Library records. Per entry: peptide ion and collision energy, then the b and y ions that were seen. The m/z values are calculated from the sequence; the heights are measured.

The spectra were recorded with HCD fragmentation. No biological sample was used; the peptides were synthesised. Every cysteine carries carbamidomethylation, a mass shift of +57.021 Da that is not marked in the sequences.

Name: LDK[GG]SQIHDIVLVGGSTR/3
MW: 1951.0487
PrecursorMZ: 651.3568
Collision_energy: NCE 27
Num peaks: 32
175.119 8 y1
229.118 10 b2
288.659 6 y6²⁺
345.201 4 y7²⁺
420.220 16 y4
468.749 6 b7²⁺
471.256 10 b3
477.242 97 y5
526.262 47 b8²⁺
558.288 3 b4
576.310 81 y6
577.320 26 y11²⁺
582.804 52 b9²⁺
632.338 70 b10²⁺
686.347 6 b5
688.880 43 b11²⁺
689.394 100 y7
738.414 12 b12²⁺
741.407 32 y14²⁺
766.925 6 b13²⁺
788.462 42 y8
799.431 9 b6
862.476 32 y15²⁺
901.547 13 y9
919.990 37 y16²⁺
936.490 5 b7
1016.573 22 y10
1051.517 7 b8
1153.632 5 y11
1164.601 6 b9
1263.669 11 b10
1376.753 4 b11

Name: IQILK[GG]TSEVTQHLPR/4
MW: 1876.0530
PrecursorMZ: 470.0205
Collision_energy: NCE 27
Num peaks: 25
175.119 3 y1
242.150 43 b2
261.661 5 y4²⁺
272.172 21 y2
325.690 1 y5²⁺
355.234 18 b3
355.732 2 b5²⁺
376.214 9 y6²⁺
385.256 12 y3
425.748 14 y7²⁺
468.318 5 b4
470.588 100 y11³⁺
490.270 14 y8²⁺
508.283 29 y12³⁺
522.315 16 y4
533.786 38 y9²⁺
545.977 23 y13³⁺
584.309 52 y10²⁺
650.373 8 y5
705.378 23 y11²⁺
751.421 13 y6
761.920 11 y12²⁺
850.489 3 y7
979.532 2 y8
1066.564 2 y9

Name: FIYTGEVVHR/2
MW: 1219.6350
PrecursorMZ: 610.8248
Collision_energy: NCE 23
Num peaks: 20
175.119 7 y1
261.160 47 b2
312.178 8 y2
399.217 3 y7²⁺
411.246 7 y3
424.223 12 b3
480.749 78 y8²⁺
510.315 7 y4
525.271 9 b4
537.291 11 y9²⁺
582.292 1 b5
639.357 6 y5
696.379 38 y6
711.335 3 b6
797.426 44 y7
810.403 3 b7
909.472 2 b8
960.490 100 y8
1046.531 4 b9
1073.574 1 y9

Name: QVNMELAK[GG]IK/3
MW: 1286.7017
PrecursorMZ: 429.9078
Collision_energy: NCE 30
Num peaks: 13
147.113 23 y1
228.134 17 b2
260.197 34 y2
287.190 5 y4²⁺
342.177 42 b3
343.732 3 y5²⁺
473.218 22 b4
502.335 60 y3
573.372 100 y4
602.260 28 b5
686.456 50 y5
715.344 3 b6
815.499 14 y6

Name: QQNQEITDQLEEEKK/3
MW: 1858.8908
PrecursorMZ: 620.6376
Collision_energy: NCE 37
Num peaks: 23
147.113 40 y1
257.124 15 b2
275.208 73 y2
371.167 35 b3
404.250 39 y3
452.243 8 y7²⁺
499.226 25 b4
509.756 12 y8²⁺
533.293 60 y4
560.280 29 y9²⁺
616.822 8 y10²⁺
628.269 55 b5
662.336 100 y5
681.343 5 y11²⁺
741.353 13 b6
775.420 87 y6
857.400 3 b14²⁺
903.478 36 y7
1018.505 59 y8
1085.486 4 b9
1119.553 73 y9
1232.637 13 y10
1361.679 7 y11

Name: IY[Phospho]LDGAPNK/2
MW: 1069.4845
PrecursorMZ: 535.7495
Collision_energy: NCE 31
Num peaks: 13
147.113 15 y1
261.156 12 y2
357.121 100 b2
358.208 97 y3
429.246 5 y4
470.205 12 b3
486.267 36 y5
585.232 9 b4
601.294 35 y6
642.253 5 b5
713.291 13 b6
714.378 72 y7
957.408 53 y8

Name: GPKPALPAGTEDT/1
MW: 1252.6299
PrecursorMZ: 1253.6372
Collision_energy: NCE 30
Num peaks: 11
155.081 8 b2
283.176 34 b3
380.229 8 b4
451.266 19 b5
564.350 100 b6
690.294 93 y7
732.440 8 b8
789.462 4 b9
803.378 14 y8
890.509 3 b10
971.468 22 y10

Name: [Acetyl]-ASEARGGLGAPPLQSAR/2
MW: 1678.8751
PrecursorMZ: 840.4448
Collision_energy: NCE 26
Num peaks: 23
175.119 27 y1
201.087 1 b2
246.156 3 y2
330.130 8 b3
333.188 6 y3
401.167 15 b4
456.730 3 b10²⁺
461.247 3 y4
505.257 3 b11²⁺
557.268 19 b5
614.289 2 b6
671.383 3 y6
675.884 100 y14²⁺
717.870 2 b15²⁺
740.405 2 y15²⁺
768.436 43 y7
783.921 4 y16²⁺
784.395 5 b8
896.495 14 y9
912.453 51 b10
1066.600 5 y11
1123.622 18 y12
1347.702 5 b14

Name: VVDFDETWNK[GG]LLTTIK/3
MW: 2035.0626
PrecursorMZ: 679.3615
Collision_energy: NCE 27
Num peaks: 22
147.113 5 y1
199.144 35 b2
260.197 4 y2
314.171 9 b3
361.245 8 y3
462.292 16 y4
465.803 1 y7²⁺
522.824 3 y8²⁺
575.376 12 y5
576.266 1 b5
615.864 3 y9²⁺
666.388 5 y10²⁺
688.460 11 y6
730.909 5 y11²⁺
788.422 12 y12²⁺
861.957 14 y13²⁺
919.470 100 y14²⁺
930.598 5 y7
969.004 20 y15²⁺
1044.641 10 y8
1230.720 7 y9
1331.768 4 y10

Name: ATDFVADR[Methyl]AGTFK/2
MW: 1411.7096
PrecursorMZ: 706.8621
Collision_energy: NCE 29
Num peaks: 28
147.113 29 y1
173.092 15 b2
288.119 43 b3
294.181 34 y2
395.229 7 y3
435.187 28 b4
440.238 5 y8²⁺
452.250 8 y4
489.772 14 y9²⁺
523.287 7 y5
534.256 14 b5
560.275 2 b11²⁺
563.306 77 y10²⁺
605.293 3 b6
620.820 53 y11²⁺
671.344 41 y12²⁺
693.404 32 y6
720.320 8 b7
808.431 23 y7
879.468 100 y8
890.437 5 b8
961.474 10 b9
978.537 50 y9
1018.495 7 b10
1119.543 24 b11
1125.605 19 y10
1240.632 25 y11
1266.611 26 b12

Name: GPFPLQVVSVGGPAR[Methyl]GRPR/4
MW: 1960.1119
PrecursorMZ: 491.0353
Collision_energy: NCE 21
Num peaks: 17
155.081 11 b2
302.150 11 b3
375.220 2 y11³⁺
408.242 2 y12³⁺
441.265 1 y13³⁺
469.276 8 y9²⁺
483.951 2 y14³⁺
518.810 4 y10²⁺
521.646 2 y15³⁺
553.997 100 y16³⁺
562.326 16 y11²⁺
603.020 37 y17³⁺
611.860 5 y12²⁺
640.345 2 b6
661.394 3 y13²⁺
725.423 3 y14²⁺
739.414 3 b7

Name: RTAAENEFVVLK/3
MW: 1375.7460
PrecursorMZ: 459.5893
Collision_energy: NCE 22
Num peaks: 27
147.113 27 y1
200.619 3 b4²⁺
229.670 5 y4²⁺
258.156 3 b2
260.197 32 y2
265.140 9 b5²⁺
303.205 10 y5²⁺
322.162 7 b6²⁺
329.193 30 b3
359.265 61 y3
386.683 23 b7²⁺
400.230 94 b4
424.747 12 y7²⁺
458.334 98 y4
489.269 1 y8²⁺
509.751 7 b9²⁺
529.273 82 b5
559.285 2 b10²⁺
605.402 100 y5
643.316 48 b6
734.445 29 y6
772.358 32 b7
848.488 22 y7
919.427 6 b8
977.530 1 y8
1018.495 4 b9
1117.564 2 b10

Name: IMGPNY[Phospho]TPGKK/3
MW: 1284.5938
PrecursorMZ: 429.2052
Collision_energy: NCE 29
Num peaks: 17
147.113 21 y1
215.145 4 y4²⁺
245.132 12 b2
275.208 6 y2
302.153 5 b3
332.229 9 y3
429.282 77 y4
444.205 5 y7²⁺
492.731 100 y8²⁺
521.242 87 y9²⁺
530.330 23 y5
586.762 18 y10²⁺
756.279 1 b6
773.359 30 y6
887.402 39 y7
984.455 5 y8
1041.476 9 y9